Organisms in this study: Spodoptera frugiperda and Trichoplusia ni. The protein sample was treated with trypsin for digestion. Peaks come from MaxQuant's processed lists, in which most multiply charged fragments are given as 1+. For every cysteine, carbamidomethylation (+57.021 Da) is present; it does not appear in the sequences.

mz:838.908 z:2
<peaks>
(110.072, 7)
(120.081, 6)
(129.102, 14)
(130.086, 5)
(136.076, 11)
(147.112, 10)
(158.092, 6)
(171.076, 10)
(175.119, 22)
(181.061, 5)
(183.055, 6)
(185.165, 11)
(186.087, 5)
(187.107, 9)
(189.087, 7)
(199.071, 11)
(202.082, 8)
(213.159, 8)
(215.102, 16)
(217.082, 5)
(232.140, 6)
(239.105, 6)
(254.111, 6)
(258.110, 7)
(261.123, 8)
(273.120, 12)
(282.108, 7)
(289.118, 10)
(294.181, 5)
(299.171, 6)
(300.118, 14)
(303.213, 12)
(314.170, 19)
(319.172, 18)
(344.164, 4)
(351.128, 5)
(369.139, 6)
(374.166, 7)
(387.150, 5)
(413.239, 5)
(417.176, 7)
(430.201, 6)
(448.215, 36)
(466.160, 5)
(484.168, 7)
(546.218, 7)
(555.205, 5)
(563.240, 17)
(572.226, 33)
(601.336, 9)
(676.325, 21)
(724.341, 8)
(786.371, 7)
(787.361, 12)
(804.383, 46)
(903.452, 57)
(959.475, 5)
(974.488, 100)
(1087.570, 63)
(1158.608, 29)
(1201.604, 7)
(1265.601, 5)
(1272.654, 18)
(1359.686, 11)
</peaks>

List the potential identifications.
ESTSNALAVQLDESGR (99%)

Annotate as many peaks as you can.
| m/z | ion |
|---|---|
| 158.092 | y1-NH3 |
| 175.119 | y1 |
| 186.087 | int NA |
| 189.087 | a2 |
| 199.071 | b2-H2O |
| 202.082 | int SN |
| 217.082 | b2 |
| 232.140 | y2 |
| 273.120 | int SNA |
| 299.171 | int NAL |
| 300.118 | b3-H2O |
| 319.172 | y3 |
| 374.166 | int TSNA |
| 387.150 | b4-H2O |
| 430.201 | y4-H2O |
| 448.215 | y4 |
| 546.218 | y5-NH3 |
| 563.240 | y5 |
| 572.226 | b6-H2O |
| 676.325 | y6 |
| 786.371 | y7-H2O |
| 787.361 | y7-NH3 |
| 804.383 | y7 |
| 903.452 | y8 |
| 974.488 | y9 |
| 1087.570 | y10 |
| 1158.608 | y11 |
| 1272.654 | y12 |
| 1359.686 | y13 |

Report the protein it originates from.
Puff-specific protein Bx42 (LOC118276925, A0A2H1V407, Spodoptera frugiperda), residues 79 to 94.